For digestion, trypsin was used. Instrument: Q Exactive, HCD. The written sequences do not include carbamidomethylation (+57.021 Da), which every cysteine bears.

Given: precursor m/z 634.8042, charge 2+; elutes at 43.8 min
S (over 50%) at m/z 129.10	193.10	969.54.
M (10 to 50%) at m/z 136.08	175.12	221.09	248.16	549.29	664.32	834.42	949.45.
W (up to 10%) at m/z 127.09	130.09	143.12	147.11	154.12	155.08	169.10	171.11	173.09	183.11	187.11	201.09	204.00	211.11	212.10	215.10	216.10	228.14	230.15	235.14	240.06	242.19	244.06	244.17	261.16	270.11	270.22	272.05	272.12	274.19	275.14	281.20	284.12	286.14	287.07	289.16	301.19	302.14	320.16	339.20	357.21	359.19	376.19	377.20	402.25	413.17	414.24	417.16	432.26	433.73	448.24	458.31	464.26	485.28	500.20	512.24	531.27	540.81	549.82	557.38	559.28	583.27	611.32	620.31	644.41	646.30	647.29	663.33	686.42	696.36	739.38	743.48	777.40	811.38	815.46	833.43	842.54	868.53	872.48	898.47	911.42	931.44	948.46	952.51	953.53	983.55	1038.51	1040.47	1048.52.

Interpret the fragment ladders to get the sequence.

Given a precursor m/z of 634.8042 and a charge of 2+, the neutral mass equals 1267.594 Da.

Series: y; read from: C-terminus; start: water plus a proton (19.018):
y1 147.11: +128.09 = K
y2 248.16: +101.05 = T
y3 377.20: +129.04 = E
y4 448.24: +71.04 = A
y5 549.29: +101.05 = T
y6 664.32: +115.03 = perhaps D
y7 777.40: +113.08 = L/I
y8 834.42: +57.02 = G
y9 949.45: +115.03 = D
y10 1048.52: +99.07 = V
Beyond the last y ion, up to the whole peptide (MH+): 220.08 = tentatively G + Y, order unknown

Stepping through the b ions from the N-terminus, beginning from a proton (1.007):
b2 221.09: +220.08 = tentatively G + Y, order unknown
b3 320.16: +99.07 = V

Partial sequence: [gap 220.08]VDGL[gap 115.03]TAETK. L = Leu or Ile.

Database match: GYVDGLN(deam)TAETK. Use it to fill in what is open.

220.08 = GY (calculated 220.085)
115.03 = N(deam) (calculated 115.027)
Total: 1267.593 Da calculated, 1267.594 Da from the precursor.

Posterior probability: 99%
What each peak is:
129.10 y1-H2O
193.10 a2
136.08 imm Y
221.09 b2
664.32 y6
549.29 y5
949.45 y9
248.16 y2
834.42 y8
448.24 y4
143.12 internal-GL-CO
359.19 y3-H2O
1048.52 y10
272.12 internal-VDG
147.11 y1
215.10 internal-VD
130.09 y1-NH3
284.12 internal-TAE-H2O
377.20 y3
155.08 internal-TA-H2O
777.40 y7
230.15 y2-H2O
931.44 y9-H2O
187.11 internal-VD-CO
646.30 y6-H2O
320.16 b3
417.16 internal-N(deam)TAE
173.09 internal-TA
647.29 y6-NH3
302.14 internal-TAE
201.09 internal-AE
531.27 y5-H2O
171.11 internal-GL
286.14 internal-DGL